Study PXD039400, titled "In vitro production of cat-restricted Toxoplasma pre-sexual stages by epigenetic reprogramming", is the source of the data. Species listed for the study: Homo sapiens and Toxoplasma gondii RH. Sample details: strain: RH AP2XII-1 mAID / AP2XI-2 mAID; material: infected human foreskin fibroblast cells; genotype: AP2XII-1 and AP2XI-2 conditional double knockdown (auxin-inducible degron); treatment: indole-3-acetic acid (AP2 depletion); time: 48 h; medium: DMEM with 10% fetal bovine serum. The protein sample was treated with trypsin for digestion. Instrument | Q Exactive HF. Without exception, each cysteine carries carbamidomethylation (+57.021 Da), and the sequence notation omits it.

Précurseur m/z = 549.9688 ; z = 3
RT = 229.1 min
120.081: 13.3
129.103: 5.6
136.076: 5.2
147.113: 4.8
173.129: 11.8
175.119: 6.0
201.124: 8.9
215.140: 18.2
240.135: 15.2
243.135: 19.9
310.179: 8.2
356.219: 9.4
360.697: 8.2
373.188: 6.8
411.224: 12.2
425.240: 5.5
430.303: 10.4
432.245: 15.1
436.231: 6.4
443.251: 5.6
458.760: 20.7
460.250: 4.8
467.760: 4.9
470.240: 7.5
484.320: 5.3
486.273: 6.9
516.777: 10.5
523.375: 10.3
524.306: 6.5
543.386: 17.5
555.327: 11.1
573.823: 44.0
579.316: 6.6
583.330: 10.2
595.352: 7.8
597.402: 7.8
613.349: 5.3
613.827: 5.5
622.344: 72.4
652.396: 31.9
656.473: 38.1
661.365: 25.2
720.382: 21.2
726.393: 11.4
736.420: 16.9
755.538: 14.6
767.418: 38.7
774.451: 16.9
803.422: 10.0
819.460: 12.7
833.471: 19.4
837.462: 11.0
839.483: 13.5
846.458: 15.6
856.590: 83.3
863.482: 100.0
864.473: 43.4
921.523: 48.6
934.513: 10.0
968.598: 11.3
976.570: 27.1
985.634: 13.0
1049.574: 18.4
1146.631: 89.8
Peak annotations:
- 120.081: imm F
- 129.103: y1-H2O
- 136.076: imm Y
- 147.113: y1
- 240.135: b3-H2O
- 310.179: y2
- 373.188: internal-PQF
- 411.224: y3
- 470.240: internal-FPPQ
- 486.273: internal-PQFI
- 516.777: y8-NH3(2+)
- 524.306: y4
- 573.823: y9(2+)
- 613.349: y10-H2O(2+)
- 613.827: y10-NH3(2+)
- 622.344: y10(2+)
- 661.365: y5
- 720.382: internal-PPQFIH
- 774.451: y6
- 921.523: y7
- 1049.574: y8
- 1146.631: y9
Putative IDs:
1. GSLFPPQFIHLTYK [0.99]
Modifications: none | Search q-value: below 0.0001 | Order not shown by the fragments: G1-F4